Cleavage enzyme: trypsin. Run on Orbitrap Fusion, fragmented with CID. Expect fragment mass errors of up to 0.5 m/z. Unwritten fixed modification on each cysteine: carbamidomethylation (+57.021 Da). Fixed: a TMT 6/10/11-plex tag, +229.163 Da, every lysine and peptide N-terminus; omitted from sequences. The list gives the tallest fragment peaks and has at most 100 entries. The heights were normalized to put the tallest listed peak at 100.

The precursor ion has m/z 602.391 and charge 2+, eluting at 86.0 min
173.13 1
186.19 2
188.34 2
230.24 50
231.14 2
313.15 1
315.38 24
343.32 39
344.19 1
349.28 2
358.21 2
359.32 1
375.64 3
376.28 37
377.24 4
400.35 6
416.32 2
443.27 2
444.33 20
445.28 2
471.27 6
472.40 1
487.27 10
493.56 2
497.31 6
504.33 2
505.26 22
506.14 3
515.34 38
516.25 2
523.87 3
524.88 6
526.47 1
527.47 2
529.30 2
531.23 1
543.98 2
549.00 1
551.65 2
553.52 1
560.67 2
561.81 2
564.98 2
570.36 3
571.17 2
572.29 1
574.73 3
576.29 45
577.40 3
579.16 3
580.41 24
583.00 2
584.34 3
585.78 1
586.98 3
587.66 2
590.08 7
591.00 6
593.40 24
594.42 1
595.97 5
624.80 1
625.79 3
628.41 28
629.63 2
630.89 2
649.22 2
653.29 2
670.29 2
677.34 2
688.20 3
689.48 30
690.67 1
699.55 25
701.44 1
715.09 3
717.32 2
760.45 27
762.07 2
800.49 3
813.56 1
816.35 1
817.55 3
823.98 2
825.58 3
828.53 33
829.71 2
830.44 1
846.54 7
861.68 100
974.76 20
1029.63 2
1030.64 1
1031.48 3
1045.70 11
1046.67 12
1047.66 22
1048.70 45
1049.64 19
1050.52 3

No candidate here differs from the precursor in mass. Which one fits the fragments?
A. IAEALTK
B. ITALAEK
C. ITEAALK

Choice B, ITALAEK. Matches among the b and y ions: 5 for A, 12 for B and 8 for C.

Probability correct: 99%
Interpreted peaks: 376.28 (y_1), 505.26 (y_2), 576.29 (y_3), 689.48 (y_4), 760.45 (y_5), 861.68 (y_6), 343.32 (b_1), 444.33 (b_2), 515.34 (b_3), 628.41 (b_4), 699.55 (b_5), 828.53 (b_6), 497.31 (b_3-H2O), 315.38 (a_1), 416.32 (a_2), 800.49 (a_6), 487.27 (a_3 or y_2-H2O), 593.40 (p-H2O²⁺), 377.24 (y_1 13C), 445.28 (b_2 13C), 506.14 (y_2 13C), 516.25 (b_3 13C), 577.40 (y_3 13C), 690.67 (y_4 13C), 829.71 (b_6 13C)